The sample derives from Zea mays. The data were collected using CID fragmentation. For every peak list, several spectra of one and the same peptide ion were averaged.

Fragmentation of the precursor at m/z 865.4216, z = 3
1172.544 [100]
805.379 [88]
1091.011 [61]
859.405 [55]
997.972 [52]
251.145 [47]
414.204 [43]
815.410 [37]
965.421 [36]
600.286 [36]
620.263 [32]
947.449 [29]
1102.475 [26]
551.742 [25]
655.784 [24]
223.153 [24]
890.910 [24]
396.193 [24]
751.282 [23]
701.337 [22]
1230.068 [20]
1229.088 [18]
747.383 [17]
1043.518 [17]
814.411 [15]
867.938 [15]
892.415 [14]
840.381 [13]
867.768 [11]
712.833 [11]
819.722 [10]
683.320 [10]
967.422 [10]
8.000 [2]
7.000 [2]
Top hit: HLYWTLTQQLAHHTINGC[+57.0215]NMR
Match probability: 99%
Alternative assignments: none close
Modified residues: carbamidomethylation on C18
Chemical formula: C113H172N36O31S2
Calculated monoisotopic mass: 2593.2431 Da
Share of listed intensity explained: 81%
Backbone bonds with an ion: 13 of 20
Fragment matches:
* 1172.54 = y19++
* 1091.01 = y18++
* 859.41 = prec-H2O+++
* 997.97 = y17++
* 251.15 = b2
* 414.20 = b3
* 815.41 = b13++
* 965.42 = y8
* 600.29 = b4
* 620.26 = y10++
* 947.45 = y16++
* 1102.48 = y9
* 551.74 = y9++
* 655.78 = y11++
* 223.15 = a2
* 890.91 = y15++
* 396.19 = b3-H2O
* 751.28 = y6
* 701.34 = b5
* 1229.09 = y20++
* 1043.52 = b8
* 814.41 = b6
* 840.38 = y14++
* 819.72 = y20+++
* 683.32 = b5-H2O